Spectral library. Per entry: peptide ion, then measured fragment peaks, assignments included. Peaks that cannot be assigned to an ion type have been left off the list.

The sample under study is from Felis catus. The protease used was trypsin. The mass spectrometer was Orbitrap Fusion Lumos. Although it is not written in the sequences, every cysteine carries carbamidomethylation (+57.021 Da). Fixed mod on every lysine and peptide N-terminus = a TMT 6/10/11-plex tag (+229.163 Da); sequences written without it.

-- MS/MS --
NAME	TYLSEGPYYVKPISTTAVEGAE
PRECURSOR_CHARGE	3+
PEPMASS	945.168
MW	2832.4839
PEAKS
[136.0757,7] <imm(Y)>
[148.0602,13] <y1>
[183.1494,5] <int(PI-CO)>
[187.0710,4] <int(EG)>
[211.1446,4] <int(PI)>
[230.1702,35] <cleaved tag>
[258.1075,6] <y3-H2O>
[331.2188,4] <b1>
[607.3625,11] <b3>
[694.3907,5] <b4>
[716.3969,6] <y12++>
[805.4250,6] <b5-H2O>
[823.4382,15] <b5>
[880.4849,100] <b11++>
[985.5562,12] <b13++>
[1070.5936,6] <b15-H2O++>
[1079.5985,7] <b15++>
[1121.1173,8] <b16-H2O++>
[1130.1202,11] <b16++>
[1140.5725,13] <b8>
[1156.6239,9] <b17-H2O++>
[1165.6393,19] <b17++>
[1303.6458,6] <b9>
Match confidence: secure, 99%

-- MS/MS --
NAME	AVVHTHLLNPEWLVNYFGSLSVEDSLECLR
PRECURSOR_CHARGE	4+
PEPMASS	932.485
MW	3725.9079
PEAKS
[120.0801,14] <imm(F)>
[136.0750,26] <imm(Y)>
[159.0911,21] <imm(W)>
[175.1181,12] <y1>
[214.1180,5] <int(VN)>
[227.1015,6] <int(PE)>
[230.1695,5] <cleaved tag>
[250.1179,7] <int(NY-CO)>
[278.1129,5] <int(NY)>
[400.2743,5] <b2>
[413.1808,10] <int(PEW)>
[431.2057,4] <y3-NH3>
[437.7579,16] <b6++>
[448.2329,13] <y3>
[494.3002,18] <b7++>
[499.3438,7] <b3>
[526.2637,4] <int(PEWL)>
[542.9697,11] <b12+++>
[550.8421,20] <b8++>
[577.2755,14] <y4>
[580.6638,6] <b13+++>
[607.8635,71] <b9++>
[636.4026,7] <b4>
[656.3895,6] <b10++>
[690.3605,8] <y5>
[706.0550,8] <b16+++>
[706.3901,11] <b16+++ isotope>
[712.4005,7] <b11-NH3++>
[720.9113,100] <b11++>
[737.4496,9] <b5>
[777.3914,33] <y6>
[813.9503,69] <b12++>
[856.4971,9] <b6-H2O>
[861.4850,4] <b13-H2O++>
[870.4923,61] <b13++>
[874.5080,5] <b6>
[892.4185,25] <y7>
[920.0261,13] <b14++>
[920.5273,21] <b14++ isotope>
[977.0480,27] <b15++>
[987.5942,8] <b7>
[1021.4601,42] <y8>
[1058.5763,6] <b16++>
[1059.0809,9] <b16++ isotope>
[1100.6763,13] <b8>
[1120.5286,24] <y9>
[1207.5613,55] <y10>
[1214.7201,21] <b9>
[1320.6453,10] <y11>
[1407.6785,7] <y12>
[1464.6993,18] <y13>
[1611.7671,6] <y14>
Match confidence: secure, 99%